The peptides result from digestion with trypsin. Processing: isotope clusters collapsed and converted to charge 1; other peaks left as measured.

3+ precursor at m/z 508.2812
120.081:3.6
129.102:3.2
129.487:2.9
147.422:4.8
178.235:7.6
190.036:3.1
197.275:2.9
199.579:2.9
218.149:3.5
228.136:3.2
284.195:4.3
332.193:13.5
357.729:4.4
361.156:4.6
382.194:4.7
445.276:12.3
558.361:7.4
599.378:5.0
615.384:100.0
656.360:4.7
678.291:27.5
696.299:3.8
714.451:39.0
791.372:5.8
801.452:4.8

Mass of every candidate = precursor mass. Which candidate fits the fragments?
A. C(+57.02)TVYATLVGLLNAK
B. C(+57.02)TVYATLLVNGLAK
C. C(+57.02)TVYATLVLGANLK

A, which is C(+57.02)TVYATLVGLLNAK.

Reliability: 99%
Identified fragments: 615.384 (y6); 714.451 (y7); 678.291 (b6-18); 332.193 (y3); 445.276 (y4); 558.361 (y5); 791.372 (b7-18); 361.156 (b3); 357.729 (y7(2+)); 284.195 (int(GLL)); 696.299 (b6); 218.149 (y2); 129.102 (y1-18); 228.136 (int(LN))